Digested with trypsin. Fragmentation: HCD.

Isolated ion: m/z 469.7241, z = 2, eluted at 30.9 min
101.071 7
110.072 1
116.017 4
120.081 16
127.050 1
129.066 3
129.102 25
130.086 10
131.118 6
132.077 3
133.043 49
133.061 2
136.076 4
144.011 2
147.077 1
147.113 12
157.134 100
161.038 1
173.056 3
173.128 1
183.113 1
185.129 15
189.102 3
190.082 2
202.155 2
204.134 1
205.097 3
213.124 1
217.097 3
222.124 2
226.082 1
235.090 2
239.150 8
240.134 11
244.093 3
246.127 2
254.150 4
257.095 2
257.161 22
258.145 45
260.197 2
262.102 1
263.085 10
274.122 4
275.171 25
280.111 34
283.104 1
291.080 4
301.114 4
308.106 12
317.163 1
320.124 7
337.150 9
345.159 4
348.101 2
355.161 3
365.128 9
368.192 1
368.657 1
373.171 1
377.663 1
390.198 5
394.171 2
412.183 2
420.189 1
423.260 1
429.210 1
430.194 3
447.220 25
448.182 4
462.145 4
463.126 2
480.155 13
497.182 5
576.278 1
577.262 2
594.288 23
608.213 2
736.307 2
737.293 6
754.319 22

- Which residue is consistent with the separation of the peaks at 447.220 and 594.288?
  Difference 147.068, in line with phenylalanine (F) (residue mass 147.068).

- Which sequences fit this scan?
  ALC[+57.0215]FGDQK
Est. probability: 0.99

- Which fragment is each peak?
  101.07  imm(Q)
120.08  imm(F)
129.10  y1-H2O
130.09  y1-NH3
133.04  imm(C(cam))
147.11  y1
157.13  a2
173.06  GD internal
185.13  b2
205.10  FG internal
244.09  DQ internal
246.13  LC[+57.0215]-CO internal
257.16  y2-H2O
258.15  y2-NH3
274.12  LC[+57.0215] internal
275.17  y2
280.11  C[+57.0215]F-CO internal
301.11  GDQ internal
308.11  C[+57.0215]F internal
317.16  a3
320.12  FGD internal
345.16  b3
365.13  C[+57.0215]FG internal
368.66  y6-H2O 2+
373.17  y3-NH3
377.66  y6 2+
390.20  y3
429.21  y4-H2O
430.19  y4-NH3
447.22  y4
448.18  FGDQ internal
480.16  C[+57.0215]FGD internal
576.28  y5-H2O
577.26  y5-NH3
594.29  y5
736.31  y6-H2O
737.29  y6-NH3
754.32  y6

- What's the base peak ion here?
  m/z 157.134 corresponds to a2, i.e. the first 2 residues (AL), charge 1+, minus CO.

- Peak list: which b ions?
  b2 and b3.

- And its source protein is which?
  Glyoxalase domain-containing protein 5 (Glod5, Q9D8I3), residues 60 to 67.